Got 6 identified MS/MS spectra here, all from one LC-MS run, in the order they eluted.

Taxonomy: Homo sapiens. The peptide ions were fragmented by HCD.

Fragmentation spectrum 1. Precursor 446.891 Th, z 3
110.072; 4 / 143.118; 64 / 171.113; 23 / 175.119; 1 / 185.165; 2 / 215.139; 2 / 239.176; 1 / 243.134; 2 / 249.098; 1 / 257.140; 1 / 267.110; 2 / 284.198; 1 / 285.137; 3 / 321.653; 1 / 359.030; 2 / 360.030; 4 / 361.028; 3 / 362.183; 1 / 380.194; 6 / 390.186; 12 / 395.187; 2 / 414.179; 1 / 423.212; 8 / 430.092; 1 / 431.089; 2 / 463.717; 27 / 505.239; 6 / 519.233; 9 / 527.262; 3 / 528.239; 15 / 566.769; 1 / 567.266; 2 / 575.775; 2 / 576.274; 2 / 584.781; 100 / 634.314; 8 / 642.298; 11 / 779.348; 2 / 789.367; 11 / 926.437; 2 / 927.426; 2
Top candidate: AVLEHFHDNTR - 99%
Taxon: Homo sapiens; Neutral mass: 1337.651 Da
Peak annotations:
584.781 → y9++
143.118 → a2
463.717 → y7++
171.113 → b2
528.239 → y8++
642.298 → y5
789.367 → y6
519.233 → y8-H2O++
634.314 → y10++
423.212 → y10+++
505.239 → y4
380.194 → internal LEH
110.072 → imm(H)
527.262 → internal LEHF
285.137 → internal HF
267.110 → internal EH
576.274 → y9-H2O++ isotope
395.187 → y6++
575.775 → y9-H2O++
215.139 → internal LE-CO
243.134 → internal LE
284.198 → b3
249.098 → internal EH-H2O
321.653 → y5++
175.119 → y1
362.183 → internal LEH-H2O
414.179 → internal EHF
257.140 → internal HF-CO

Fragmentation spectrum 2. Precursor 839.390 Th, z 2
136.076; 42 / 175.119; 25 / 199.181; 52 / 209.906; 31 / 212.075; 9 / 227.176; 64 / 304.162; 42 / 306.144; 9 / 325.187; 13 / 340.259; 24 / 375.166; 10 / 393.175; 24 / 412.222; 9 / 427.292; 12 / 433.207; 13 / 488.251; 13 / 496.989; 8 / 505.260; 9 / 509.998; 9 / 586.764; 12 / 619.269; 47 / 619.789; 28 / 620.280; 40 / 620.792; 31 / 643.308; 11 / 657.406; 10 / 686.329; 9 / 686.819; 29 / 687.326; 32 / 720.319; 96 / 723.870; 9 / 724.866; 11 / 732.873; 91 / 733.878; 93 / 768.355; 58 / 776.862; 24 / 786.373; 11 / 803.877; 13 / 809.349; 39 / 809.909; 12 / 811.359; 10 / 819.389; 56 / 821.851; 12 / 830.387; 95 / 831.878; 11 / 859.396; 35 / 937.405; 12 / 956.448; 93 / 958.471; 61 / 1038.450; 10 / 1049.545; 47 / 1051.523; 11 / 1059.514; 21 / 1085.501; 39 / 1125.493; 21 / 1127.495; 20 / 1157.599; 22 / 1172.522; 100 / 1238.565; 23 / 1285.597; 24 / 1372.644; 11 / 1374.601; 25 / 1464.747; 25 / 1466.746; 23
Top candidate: AAYSLSEHVTGEEER - 99%
Taxon: Homo sapiens; Neutral mass: 1676.765 Da
Peak annotations:
1172.522 → y10
720.319 → y6
830.387 → prec-H2O++
956.448 → y8
958.471 → b9
768.355 → y13++
819.389 → y7
619.269 → y5
304.162 → y2
136.076 → imm(Y)
1085.501 → y9
859.396 → b8
687.326 → y12++ isotope
686.819 → y12++
1374.601 → b13
175.119 → y1
393.175 → b4
1285.597 → y11
1059.514 → b10
433.207 → y3
488.251 → b5-H2O
803.877 → y14++
586.764 → y10++
643.308 → y11++
1372.644 → y12
375.166 → b4-H2O
306.144 → b3

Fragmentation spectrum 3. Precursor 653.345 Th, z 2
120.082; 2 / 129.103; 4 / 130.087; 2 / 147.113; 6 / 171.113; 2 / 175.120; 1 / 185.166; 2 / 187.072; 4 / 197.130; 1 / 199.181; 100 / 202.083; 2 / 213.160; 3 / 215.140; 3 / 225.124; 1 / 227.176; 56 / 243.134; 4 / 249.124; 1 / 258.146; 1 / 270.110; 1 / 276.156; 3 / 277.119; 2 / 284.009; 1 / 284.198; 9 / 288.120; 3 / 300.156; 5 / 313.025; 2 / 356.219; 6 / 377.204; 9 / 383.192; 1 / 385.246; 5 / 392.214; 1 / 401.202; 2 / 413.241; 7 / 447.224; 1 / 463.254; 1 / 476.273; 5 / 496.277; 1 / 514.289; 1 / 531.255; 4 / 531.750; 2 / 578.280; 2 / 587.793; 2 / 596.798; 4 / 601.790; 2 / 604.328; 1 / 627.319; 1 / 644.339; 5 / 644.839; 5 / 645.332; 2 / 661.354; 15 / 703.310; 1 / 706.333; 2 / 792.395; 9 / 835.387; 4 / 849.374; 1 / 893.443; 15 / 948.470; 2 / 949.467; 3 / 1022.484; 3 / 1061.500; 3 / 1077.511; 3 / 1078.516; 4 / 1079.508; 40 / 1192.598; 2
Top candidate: LLGETMGQVTEK - 99%
Taxon: Homo sapiens; Neutral mass: 1304.675 Da
Peak annotations:
199.181 → a2
227.176 → b2
1079.508 → y10
661.354 → y6
893.443 → y8
377.204 → y3
284.198 → b3
792.395 → y7
413.241 → b4
147.113 → y1
644.839 → prec-H2O++ isotope
476.273 → y4
385.246 → a4
644.339 → prec-H2O++
300.156 → internal LGE
129.103 → y1-H2O
531.255 → y10-H2O++
596.798 → y11++
187.072 → internal GE
1022.484 → y9
1061.500 → y10-H2O
288.120 → internal GET
276.156 → y2
645.332 → b6
1192.598 → y11
171.113 → internal LG
130.087 → y1-NH3
587.793 → y11-H2O++
401.202 → internal LGET
258.146 → y2-H2O
270.110 → internal GET-H2O
496.277 → b5-H2O
514.289 → b5
604.328 → y5
447.224 → y8++
627.319 → b6-H2O

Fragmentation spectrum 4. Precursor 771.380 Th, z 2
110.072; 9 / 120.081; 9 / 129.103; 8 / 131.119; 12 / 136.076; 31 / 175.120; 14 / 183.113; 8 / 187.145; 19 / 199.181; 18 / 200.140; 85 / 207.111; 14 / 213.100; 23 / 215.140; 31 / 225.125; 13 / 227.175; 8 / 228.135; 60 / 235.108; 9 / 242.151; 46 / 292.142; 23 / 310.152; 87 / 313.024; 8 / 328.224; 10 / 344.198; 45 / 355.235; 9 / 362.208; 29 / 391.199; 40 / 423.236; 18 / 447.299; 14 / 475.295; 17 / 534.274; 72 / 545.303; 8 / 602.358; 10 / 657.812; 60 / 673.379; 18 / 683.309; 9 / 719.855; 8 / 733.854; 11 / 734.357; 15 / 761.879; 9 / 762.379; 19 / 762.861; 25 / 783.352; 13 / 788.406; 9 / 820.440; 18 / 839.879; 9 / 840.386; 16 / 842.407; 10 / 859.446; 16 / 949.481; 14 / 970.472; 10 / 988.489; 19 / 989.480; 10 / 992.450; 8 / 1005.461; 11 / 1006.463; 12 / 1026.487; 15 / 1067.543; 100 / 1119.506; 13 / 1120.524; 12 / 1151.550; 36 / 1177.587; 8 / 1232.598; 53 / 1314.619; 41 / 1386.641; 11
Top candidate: NIYYEADHILPHG - 90%
Taxon: Homo sapiens; Neutral mass: 1540.745 Da
Peak annotations:
310.152 → y3
200.140 → a2
228.135 → b2
657.812 → y11++
1232.598 → b10
1314.619 → y11
391.199 → b3
1151.550 → y10
136.076 → imm(Y)
762.861 → prec-NH3++
292.142 → y3-H2O
213.100 → y2
988.489 → y9
673.379 → y6
199.181 → internal IL-CO
423.236 → y4
859.446 → y8
734.357 → b12++ isotope
1119.506 → b9
733.854 → b12++
970.472 → y9-H2O
788.406 → y7
110.072 → imm(H)
683.309 → b5
227.175 → internal IL

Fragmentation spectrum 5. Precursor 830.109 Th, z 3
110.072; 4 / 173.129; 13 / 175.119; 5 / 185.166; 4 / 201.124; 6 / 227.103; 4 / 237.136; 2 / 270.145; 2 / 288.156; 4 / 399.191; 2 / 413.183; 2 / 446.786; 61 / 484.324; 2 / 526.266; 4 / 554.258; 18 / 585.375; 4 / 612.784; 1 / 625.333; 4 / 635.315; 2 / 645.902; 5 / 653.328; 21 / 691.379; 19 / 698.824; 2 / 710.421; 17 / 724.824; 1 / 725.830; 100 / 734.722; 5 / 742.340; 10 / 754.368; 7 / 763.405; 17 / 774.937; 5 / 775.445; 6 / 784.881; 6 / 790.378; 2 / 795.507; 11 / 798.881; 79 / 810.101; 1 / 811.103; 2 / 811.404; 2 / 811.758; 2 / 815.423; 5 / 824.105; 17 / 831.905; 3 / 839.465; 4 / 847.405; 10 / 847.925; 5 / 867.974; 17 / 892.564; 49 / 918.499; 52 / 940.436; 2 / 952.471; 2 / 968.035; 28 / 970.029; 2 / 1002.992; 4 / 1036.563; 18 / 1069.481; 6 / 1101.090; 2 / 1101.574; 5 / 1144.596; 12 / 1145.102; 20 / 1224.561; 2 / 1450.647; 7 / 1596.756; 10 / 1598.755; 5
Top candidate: SLSEHVTGEEERELPPLTPVLR - 99%
Taxon: Homo sapiens; Neutral mass: 2487.305 Da
Peak annotations:
798.881 → b14++
446.786 → y8++
918.499 → y16++
892.564 → y8
968.035 → y17++
653.328 → b6
1145.102 → y20++ isotope
554.258 → b5
1036.563 → y18++
763.405 → y20+++
710.421 → y12++
824.105 → prec-H2O+++
867.974 → y15++
173.129 → a2
1144.596 → y20++
795.507 → y7
847.405 → b15++
1596.756 → b14
742.340 → b13++
754.368 → b7
1069.481 → b10
775.445 → y13++ isotope
201.124 → b2
175.119 → y1
774.937 → y13++
645.902 → y11++
1002.992 → b18++
526.266 → a5
110.072 → imm(H)
625.333 → a6
288.156 → b3
585.375 → y5
839.465 → y14++
940.436 → b9
1101.090 → y19++
952.471 → b17++
811.404 → b8
270.145 → b3-H2O
237.136 → internal HV
399.191 → b4-H2O
635.315 → b6-H2O
484.324 → y4

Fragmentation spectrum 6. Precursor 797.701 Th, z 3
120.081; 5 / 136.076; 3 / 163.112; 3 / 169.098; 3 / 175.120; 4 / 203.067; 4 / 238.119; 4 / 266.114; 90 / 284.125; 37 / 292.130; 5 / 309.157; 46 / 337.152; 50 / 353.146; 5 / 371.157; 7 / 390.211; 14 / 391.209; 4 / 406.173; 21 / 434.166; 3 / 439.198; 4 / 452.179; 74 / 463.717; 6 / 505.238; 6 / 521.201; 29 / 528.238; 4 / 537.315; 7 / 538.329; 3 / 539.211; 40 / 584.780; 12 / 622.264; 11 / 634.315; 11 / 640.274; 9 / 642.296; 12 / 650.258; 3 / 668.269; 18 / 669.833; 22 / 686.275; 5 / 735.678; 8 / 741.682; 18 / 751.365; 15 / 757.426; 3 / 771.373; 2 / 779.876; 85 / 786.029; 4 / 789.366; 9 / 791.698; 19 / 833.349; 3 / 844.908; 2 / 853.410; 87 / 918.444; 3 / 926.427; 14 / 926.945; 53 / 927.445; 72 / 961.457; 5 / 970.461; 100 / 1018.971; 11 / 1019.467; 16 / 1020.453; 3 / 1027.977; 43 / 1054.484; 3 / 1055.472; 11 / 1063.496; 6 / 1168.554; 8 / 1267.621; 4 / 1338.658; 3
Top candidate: [-17.0265]-QGPADSFFGYAVLEHFHDNTR - 99%
Taxon: Homo sapiens; Neutral mass: 2390.081 Da
Peak annotations:
970.461 → y16++
266.114 → b3
853.410 → y14++
779.876 → y13++
452.179 → b5
927.445 → y15++ isotope
926.945 → y15++
337.152 → b4
309.157 → a4
1027.977 → y17++
539.211 → b6
284.125 → internal PAD
521.201 → b6-H2O
669.833 → y11++
791.698 → prec-H2O+++
668.269 → b7-H2O
741.682 → y19+++
1019.467 → y17-NH3++
751.365 → y12++
390.211 → y3
926.427 → y7
584.780 → y9++
642.296 → y5
634.315 → y10++
1055.472 → y8
1018.971 → y17-H2O++
789.366 → y6
1168.554 → y9
371.157 → internal PADS
505.238 → y4
463.717 → y7++
1063.496 → y18++
686.275 → b7
961.457 → y16-H2O++
292.130 → internal GYA
120.081 → imm(F)
203.067 → internal DS
439.198 → internal SFFG
1267.621 → y10
238.119 → a3
528.238 → y8++
175.120 → y1
136.076 → imm(Y)
833.349 → b8
169.098 → internal PA
434.166 → b5-H2O
1054.484 → y18-H2O++
1338.658 → y11